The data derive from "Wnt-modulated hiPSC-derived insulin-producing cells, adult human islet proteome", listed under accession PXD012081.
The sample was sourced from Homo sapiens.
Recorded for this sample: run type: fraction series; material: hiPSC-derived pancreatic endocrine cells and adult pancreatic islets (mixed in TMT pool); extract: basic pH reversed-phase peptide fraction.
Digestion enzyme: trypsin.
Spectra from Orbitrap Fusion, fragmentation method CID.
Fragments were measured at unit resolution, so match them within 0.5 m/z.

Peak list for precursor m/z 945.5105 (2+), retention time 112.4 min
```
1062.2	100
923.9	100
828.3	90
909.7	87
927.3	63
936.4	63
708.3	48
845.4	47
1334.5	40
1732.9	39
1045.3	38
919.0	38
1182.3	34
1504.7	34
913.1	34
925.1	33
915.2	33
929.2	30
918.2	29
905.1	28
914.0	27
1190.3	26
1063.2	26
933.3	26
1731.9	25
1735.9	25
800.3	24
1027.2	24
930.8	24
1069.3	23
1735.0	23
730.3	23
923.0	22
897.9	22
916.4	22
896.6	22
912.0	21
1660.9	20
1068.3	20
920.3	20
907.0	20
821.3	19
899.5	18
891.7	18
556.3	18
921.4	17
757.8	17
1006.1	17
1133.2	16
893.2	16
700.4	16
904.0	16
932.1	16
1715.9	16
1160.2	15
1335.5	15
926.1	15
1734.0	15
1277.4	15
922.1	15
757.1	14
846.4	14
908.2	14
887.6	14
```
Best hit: (+229.16)-GVGLGSGAPGSLPC(+57.02)YLR, 99%
Elemental formula: C80[13C]4H137N22[15N]O24S
Calculated mass: 1889.0032 Da
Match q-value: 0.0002
Taxon: Homo sapiens
Residues whose order the peaks leave open: G1-V2, G3-L4, P9-S11, P13-R17
Assigned peaks: 556.3 b4, 700.4 b6, 708.3 y5, 757.1 b7, 821.3 y6, 828.3 b8, 936.4 p-H2O++, 1062.2 y9, 1063.2 y9 M+1, 1069.3 b11, 1133.2 y10, 1182.3 b12, 1190.3 y11, 1277.4 y12, 1334.5 y13, 1335.5 y13 M+1, 1504.7 y15